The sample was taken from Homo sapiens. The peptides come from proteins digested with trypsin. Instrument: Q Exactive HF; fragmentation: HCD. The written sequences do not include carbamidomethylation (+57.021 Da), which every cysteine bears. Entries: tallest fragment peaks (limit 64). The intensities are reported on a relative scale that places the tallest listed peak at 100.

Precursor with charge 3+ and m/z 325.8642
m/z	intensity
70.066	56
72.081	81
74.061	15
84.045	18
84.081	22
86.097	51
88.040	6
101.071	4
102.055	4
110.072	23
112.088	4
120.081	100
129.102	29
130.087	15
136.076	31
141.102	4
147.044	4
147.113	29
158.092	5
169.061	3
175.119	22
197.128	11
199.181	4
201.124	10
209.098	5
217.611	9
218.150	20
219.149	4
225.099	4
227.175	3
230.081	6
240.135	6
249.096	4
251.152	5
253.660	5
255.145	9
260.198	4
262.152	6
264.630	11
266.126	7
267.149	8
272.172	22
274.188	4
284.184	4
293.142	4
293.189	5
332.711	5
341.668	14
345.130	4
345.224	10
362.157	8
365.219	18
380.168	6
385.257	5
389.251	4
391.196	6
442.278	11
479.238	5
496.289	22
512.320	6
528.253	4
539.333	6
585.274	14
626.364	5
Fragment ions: 175.119 (y1); 274.188 (y2); 345.224 (y3); 442.278 (y4); 539.333 (y5); 626.364 (y6); 255.145 (y7^3); 158.092 (y1-NH3); 365.219 (internal PPAV); 70.066 (imm(P)); 72.081 (imm(V)); 86.097 (imm(L/I)); 110.072 (imm(H)); 112.088 (imm(R-NH3))
Matches:
#1 VLHSPPAVR: confident, 99%
Precursor error: +4.7 ppm | Intensity explained: 35% | Bonds covered: 7 of 8 | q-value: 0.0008 | Protein: Microtubule cross-linking factor 1 (MTCL1, Q9Y4B5) | Organism: Homo sapiens